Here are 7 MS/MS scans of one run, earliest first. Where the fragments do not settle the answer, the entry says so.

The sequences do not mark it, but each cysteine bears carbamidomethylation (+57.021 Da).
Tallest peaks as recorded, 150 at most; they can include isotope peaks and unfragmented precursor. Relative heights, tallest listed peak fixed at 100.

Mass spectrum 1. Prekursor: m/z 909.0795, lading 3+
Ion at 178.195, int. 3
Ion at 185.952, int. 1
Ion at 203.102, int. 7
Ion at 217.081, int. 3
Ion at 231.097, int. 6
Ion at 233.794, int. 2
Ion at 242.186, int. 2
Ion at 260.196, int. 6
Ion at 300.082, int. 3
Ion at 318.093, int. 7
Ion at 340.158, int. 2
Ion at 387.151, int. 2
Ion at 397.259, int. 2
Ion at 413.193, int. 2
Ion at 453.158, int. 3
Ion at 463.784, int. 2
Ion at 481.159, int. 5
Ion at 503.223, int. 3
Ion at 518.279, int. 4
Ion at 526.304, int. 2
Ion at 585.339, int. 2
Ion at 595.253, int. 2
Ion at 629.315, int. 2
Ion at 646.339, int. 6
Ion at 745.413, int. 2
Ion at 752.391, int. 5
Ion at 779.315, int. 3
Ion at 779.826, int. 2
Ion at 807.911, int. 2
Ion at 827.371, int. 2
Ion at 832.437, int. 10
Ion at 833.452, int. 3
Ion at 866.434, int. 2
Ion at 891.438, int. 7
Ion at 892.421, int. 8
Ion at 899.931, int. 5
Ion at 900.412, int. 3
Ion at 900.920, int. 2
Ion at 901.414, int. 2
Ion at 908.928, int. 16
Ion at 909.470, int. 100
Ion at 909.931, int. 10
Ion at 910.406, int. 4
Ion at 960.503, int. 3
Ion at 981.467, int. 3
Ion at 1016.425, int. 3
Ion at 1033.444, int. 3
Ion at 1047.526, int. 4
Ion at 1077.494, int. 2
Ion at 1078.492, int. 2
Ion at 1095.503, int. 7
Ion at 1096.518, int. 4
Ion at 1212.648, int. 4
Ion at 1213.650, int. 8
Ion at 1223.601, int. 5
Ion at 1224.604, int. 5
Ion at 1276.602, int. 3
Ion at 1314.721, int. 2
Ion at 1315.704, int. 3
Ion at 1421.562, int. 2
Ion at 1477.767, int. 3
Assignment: TESENQKESLSSEDNSQSVQEELK (0.90)
PTMs: none
Monoisotopic mass: 2724.2210 Da
Bond coverage: 10 of 23
Fragment ions: a2 (203.10), b2 (231.10), y2-H2O (242.19), y2 (260.20), int. QEE (387.15), y4 (518.28), y5-NH3 (629.32), y5 (646.34), y6 (745.41), y7 (832.44), y8 (960.50), b9-NH3 (1016.43), b9 (1033.44), y9 (1047.53), y11 (1276.60)

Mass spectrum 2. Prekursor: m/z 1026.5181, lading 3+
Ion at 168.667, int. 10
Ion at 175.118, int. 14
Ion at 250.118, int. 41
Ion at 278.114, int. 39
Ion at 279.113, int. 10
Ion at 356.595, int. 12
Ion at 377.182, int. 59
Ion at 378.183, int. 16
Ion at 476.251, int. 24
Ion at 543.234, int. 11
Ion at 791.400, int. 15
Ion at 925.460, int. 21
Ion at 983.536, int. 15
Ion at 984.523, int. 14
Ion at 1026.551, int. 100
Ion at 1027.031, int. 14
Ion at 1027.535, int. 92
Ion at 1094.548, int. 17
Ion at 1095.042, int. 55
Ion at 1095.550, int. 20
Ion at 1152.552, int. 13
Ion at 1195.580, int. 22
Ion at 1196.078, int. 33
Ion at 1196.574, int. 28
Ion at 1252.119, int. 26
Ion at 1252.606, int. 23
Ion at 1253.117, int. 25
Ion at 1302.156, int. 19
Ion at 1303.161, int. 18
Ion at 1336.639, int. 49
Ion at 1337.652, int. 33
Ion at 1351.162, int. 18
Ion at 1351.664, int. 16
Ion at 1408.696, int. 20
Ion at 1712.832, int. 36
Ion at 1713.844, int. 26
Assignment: NYVVVLSDGPALHPAHAPQISYTGPSSSGR (0.90)
PTMs: none
Monoisotopic mass: 3076.5366 Da
Bond coverage: 9 of 29
Fragment ions: y1 (175.12), a2 (250.12), b2 (278.11), b3 (377.18), b3 13C (378.18), b4 (476.25), y22++ (1094.55), y24++ (1195.58), y24++ 13C (1196.08), y24++ 13C2 (1196.57), y25++ (1252.12), y13 (1336.64), y13 13C (1337.65), y17 (1712.83), y17 13C (1713.84)

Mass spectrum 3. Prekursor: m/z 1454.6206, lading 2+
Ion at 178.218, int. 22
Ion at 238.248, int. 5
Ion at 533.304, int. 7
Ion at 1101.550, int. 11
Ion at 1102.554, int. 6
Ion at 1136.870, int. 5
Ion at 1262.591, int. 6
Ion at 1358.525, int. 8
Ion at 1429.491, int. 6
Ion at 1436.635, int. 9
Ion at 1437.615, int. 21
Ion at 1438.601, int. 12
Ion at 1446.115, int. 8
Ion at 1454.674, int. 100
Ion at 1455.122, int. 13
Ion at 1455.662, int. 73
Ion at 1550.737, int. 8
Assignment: AMDNHSDSEEELAAFCPQLDDSTVAR (0.60)
Fragment ions: y5 (533.30), y10 (1101.55), y10 13C (1102.55), b12 (1358.53), prec-NH3++ (1446.12), y14 (1550.74)

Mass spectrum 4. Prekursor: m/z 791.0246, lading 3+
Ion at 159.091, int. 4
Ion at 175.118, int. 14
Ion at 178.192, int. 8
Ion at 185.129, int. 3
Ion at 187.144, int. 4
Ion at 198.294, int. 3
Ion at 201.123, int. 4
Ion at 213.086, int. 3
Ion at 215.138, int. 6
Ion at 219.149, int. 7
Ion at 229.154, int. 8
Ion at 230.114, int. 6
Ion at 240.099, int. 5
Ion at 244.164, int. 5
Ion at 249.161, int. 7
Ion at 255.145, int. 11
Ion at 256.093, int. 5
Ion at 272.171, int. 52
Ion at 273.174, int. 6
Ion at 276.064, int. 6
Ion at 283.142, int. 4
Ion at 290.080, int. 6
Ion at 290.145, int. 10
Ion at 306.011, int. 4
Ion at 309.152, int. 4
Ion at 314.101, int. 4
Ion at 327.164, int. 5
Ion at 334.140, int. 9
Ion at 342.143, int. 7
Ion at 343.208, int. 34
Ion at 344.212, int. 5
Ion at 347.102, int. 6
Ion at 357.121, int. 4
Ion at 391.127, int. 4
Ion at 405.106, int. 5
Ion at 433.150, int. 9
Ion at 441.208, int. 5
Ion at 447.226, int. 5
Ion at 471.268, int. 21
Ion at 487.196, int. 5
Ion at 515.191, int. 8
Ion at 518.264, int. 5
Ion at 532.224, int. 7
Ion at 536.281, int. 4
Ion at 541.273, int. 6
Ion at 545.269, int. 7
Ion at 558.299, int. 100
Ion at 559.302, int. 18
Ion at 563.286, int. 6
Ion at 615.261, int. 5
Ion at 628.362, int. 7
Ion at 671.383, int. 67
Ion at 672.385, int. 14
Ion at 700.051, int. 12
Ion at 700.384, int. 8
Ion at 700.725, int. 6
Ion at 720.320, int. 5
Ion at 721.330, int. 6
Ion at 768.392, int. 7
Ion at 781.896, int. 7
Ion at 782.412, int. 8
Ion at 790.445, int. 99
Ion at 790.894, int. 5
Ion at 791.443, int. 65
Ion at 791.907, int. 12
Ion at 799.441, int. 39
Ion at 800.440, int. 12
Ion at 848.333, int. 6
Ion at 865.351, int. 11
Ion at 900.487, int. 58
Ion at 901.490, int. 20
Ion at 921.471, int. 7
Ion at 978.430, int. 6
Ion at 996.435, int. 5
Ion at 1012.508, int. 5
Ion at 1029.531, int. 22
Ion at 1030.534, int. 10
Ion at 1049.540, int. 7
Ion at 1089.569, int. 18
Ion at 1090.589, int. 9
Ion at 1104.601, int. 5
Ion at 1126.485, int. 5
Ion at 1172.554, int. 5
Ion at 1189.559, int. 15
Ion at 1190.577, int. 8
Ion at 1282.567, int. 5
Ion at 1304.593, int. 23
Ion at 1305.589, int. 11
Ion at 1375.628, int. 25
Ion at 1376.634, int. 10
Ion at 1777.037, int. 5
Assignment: GTNCVTSYLADCETQLSQAPR (0.99)
PTMs: only the fixed ones
Monoisotopic mass: 2370.0580 Da
Bond coverage: 14 of 20
Fragment ions: y1 (175.12), int. LA (185.13), int. VT (201.12), int. TQ (230.11), y2-NH3 (255.15), b3-NH3 (256.09), y2 (272.17), y2 13C (273.17), int. DC (276.06), int. CE (290.08), y3 (343.21), y3 13C (344.21), int. ADC (347.10), int. CET (391.13), int. DCE (405.11), b4 (433.15), y4 (471.27), b5-NH3 (515.19), b5 (532.22), y5-NH3 (541.27), y5 (558.30), y5 13C (559.30), b6-H2O (615.26), y6 (671.38), y6 13C (672.39), y7-NH3 (782.41), y7 (799.44), y7 13C (800.44), b8-H2O (865.35), y8 (900.49), y8 13C (901.49), b9-H2O (978.43), b9 (996.44), y9-NH3 (1012.51), y9 (1029.53), y9 13C (1030.53), y10 (1189.56), y11 (1304.59), y11 13C (1305.59), y12 (1375.63), y12 13C (1376.63)

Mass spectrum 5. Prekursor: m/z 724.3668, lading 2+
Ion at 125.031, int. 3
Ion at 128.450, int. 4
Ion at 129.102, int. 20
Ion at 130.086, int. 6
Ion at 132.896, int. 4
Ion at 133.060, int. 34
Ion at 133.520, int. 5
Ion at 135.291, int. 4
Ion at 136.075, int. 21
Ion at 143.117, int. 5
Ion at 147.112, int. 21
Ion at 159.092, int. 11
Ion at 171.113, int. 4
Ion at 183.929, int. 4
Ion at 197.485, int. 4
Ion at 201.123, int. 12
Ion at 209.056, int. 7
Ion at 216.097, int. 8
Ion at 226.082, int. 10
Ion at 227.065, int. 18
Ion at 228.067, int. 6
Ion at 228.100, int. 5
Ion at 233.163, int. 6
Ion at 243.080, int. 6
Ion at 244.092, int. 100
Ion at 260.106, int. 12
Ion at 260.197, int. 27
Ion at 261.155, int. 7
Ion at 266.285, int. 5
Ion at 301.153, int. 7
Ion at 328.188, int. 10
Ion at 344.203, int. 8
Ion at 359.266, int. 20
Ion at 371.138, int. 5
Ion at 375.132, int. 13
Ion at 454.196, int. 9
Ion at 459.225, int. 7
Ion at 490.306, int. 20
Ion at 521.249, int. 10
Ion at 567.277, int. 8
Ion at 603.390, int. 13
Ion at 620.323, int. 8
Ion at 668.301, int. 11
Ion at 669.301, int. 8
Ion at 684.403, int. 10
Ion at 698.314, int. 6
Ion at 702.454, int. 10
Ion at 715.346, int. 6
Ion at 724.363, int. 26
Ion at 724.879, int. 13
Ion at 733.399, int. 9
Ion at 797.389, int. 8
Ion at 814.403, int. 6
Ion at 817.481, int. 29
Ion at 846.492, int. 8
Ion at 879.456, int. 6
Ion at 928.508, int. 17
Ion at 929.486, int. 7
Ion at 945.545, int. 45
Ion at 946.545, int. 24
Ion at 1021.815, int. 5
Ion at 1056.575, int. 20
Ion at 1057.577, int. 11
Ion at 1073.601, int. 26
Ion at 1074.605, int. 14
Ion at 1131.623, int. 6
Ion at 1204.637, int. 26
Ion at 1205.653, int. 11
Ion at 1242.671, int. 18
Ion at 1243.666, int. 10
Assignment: DQMQQDVIMVLK (0.99)
PTMs: none
Monoisotopic mass: 1446.7211 Da
Bond coverage: 10 of 11
Fragment ions: y1-H2O (129.10), y1-NH3 (130.09), y1 (147.11), a2 (216.10), b2-H2O (226.08), b2-NH3 (227.07), b2-NH3 13C (228.07), b2 (244.09), int. QM (260.11), y2 (260.20), int. DVI (328.19), y3 (359.27), b3 (375.13), int. DVIM (459.23), y4 (490.31), y5 (603.39), y6 (702.45), prec++ (724.36), y7 (817.48), y8-NH3 (928.51), y8 (945.55), y8 13C (946.55), y9-NH3 (1056.58), y9-NH3 13C (1057.58), y9 (1073.60), y9 13C (1074.61), y10 (1204.64)
Likely also present: SDIGEVILVGGMTR, 2+, precursor 723.88. Ions: y5 (521.25), y7 (733.40), y8 (846.49), y11 (1131.62)

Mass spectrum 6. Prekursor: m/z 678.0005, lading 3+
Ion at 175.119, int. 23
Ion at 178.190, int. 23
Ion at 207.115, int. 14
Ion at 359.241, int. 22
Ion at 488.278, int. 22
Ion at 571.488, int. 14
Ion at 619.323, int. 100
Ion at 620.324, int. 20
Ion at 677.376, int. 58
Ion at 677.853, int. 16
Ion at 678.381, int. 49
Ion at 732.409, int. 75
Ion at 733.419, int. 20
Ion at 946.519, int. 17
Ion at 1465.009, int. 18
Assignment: AVAEAVETGEEDVIMEALR (0.90)
PTMs: none
Monoisotopic mass: 2030.9830 Da
Bond coverage: 5 of 18
Fragment ions: y1 (175.12), y3 (359.24), y4 (488.28), y5 (619.32), y5 13C (620.32), y6 (732.41)

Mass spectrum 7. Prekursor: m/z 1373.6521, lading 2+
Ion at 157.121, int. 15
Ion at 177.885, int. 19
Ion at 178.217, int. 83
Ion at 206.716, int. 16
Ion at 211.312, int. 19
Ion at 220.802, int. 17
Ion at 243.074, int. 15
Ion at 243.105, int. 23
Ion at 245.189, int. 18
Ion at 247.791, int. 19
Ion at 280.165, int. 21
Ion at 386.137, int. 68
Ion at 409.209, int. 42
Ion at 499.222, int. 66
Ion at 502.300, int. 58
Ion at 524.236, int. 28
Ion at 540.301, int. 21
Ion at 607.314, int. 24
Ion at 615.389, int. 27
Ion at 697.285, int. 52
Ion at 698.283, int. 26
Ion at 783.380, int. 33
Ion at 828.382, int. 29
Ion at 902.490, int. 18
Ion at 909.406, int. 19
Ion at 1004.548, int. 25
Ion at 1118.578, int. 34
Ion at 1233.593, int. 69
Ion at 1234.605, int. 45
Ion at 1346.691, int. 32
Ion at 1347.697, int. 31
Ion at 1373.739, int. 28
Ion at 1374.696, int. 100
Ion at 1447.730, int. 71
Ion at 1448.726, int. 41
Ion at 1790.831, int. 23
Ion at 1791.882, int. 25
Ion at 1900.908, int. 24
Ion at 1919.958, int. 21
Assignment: [+42.0106]-MDPLSELQDDLTLDDTSEALNQLK (0.90)
PTMs: acetylation on the N-terminus
Monoisotopic mass: 2745.2902 Da
Bond coverage: 11 of 23
Fragment ions: b3 (386.14), b4 (499.22), y4 (502.30), int. PLSEL (540.30), y5 (615.39), b6-H2O (697.29), b6-H2O 13C (698.28), b7 (828.38), y8 (902.49), y10 (1118.58), y11 (1233.59), y11 13C (1234.61), y12 (1346.69), y12 13C (1347.70), y13 (1447.73), y13 13C (1448.73), y16 (1790.83), y17-H2O (1900.91)

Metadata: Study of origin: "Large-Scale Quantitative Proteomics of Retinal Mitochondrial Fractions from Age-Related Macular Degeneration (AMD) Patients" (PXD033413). Sample organism: Homo sapiens. Conditions of this sample: material: retinal pigment epithelium, organelle-enriched fraction; clinical group: early AMD (Minnesota Grading System stage 2). Protein digestion was performed with trypsin. MS/MS acquired on Orbitrap Fusion Lumos.